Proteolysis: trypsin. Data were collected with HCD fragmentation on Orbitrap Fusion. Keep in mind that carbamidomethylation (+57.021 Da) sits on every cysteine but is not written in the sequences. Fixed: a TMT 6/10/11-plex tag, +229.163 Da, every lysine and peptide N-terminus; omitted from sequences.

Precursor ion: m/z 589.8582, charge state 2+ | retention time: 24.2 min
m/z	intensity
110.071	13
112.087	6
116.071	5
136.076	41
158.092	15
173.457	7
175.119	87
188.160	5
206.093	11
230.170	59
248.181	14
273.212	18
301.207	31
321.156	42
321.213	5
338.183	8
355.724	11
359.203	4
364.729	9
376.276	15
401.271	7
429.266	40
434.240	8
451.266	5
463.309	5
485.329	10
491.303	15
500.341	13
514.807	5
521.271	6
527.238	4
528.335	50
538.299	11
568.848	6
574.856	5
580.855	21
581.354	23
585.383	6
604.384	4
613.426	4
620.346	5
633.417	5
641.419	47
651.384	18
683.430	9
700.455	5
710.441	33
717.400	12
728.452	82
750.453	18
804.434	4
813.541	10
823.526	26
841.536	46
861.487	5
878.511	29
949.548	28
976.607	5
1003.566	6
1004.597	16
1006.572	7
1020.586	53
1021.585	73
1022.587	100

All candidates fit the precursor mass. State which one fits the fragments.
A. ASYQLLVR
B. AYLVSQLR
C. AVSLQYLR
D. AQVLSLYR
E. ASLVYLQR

D fits best.

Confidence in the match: 0.99
Labelled peaks: y1 (175.119) | b5 (728.452) | whole tag (230.170) | b3 (528.335) | b4 (641.419) | b6 (841.536) | y2-NH3 (321.156) | imm Y (136.076) | b2 (429.266) | b5-H2O (710.441) | b1 (301.207) | y7 (878.511) | b6-H2O (823.526) | p-H2O++ isotope (581.354) | p-H2O++ (580.855) | y5 (651.384) | y6 (750.453) | a1 (273.212) | b7 (1004.597) | y1-NH3 (158.092) | a3 (500.341) | y4 (538.299) | a6 (813.541) | y2 (338.183) | y3-NH3 (434.240) | a2 (401.271) | imm R-NH3 (112.087) | y4-NH3 (521.271) | y7-NH3 (861.487) | a5 (700.455) | y3 (451.266) | a7 (976.607) | a4 (613.426)